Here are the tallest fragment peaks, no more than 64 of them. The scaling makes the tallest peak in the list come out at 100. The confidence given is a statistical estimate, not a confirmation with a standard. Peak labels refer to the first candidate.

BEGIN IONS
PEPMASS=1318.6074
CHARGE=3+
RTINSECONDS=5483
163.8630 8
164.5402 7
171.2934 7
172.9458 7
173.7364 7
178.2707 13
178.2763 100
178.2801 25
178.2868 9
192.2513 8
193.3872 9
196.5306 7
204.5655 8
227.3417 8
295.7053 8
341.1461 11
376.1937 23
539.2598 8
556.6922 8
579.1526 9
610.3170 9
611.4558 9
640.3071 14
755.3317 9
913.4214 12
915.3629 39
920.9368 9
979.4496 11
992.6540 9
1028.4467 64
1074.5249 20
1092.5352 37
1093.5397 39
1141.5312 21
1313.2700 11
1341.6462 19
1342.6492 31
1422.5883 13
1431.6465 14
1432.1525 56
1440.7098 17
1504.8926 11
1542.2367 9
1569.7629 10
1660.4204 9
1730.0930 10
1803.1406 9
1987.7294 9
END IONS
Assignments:
* 341.1461 = int. PNE
* 376.1937 = y3
* 539.2598 = y4
* 610.3170 = int. PEGLNV
* 640.3071 = y5
* 755.3317 = y6
* 915.3629 = y7
* 979.4496 = b8
* 1028.4467 = y8
* 1074.5249 = b9-18
* 1092.5352 = b9
* 1093.5397 = b9 isotope
* 1141.5312 = y9
* 1341.6462 = y11
* 1342.6492 = y11 isotope
* 1431.6465 = y25^2
* 1440.7098 = y12
* 1569.7629 = y13
Hits:
- FLTYNPNEIPEGLNVTSDC(+57.02)GYEVSLILC(+57.02)DTYSNR (fairly confident, 90%)
Modifications: carbamidomethylation on C19 and carbamidomethylation on C28
Molecular formula: C172H261N43O60S2
Theoretical neutral mass: 3952.8135 Da
Error: -3.3 ppm
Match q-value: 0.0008
Species: Saccharomyces cerevisiae
Neutral mass: 3952.800 Da

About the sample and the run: organism=Saccharomyces cerevisiae. Experimental condition: material: purified proteins (cohesin, Tof1-Csm3, Chl1); treatment: with Mrc1; extract: size exclusion chromatography crosslink enrichment; fraction: SEC fraction 7. Digested with trypsin. Source instrument: Orbitrap Fusion Lumos.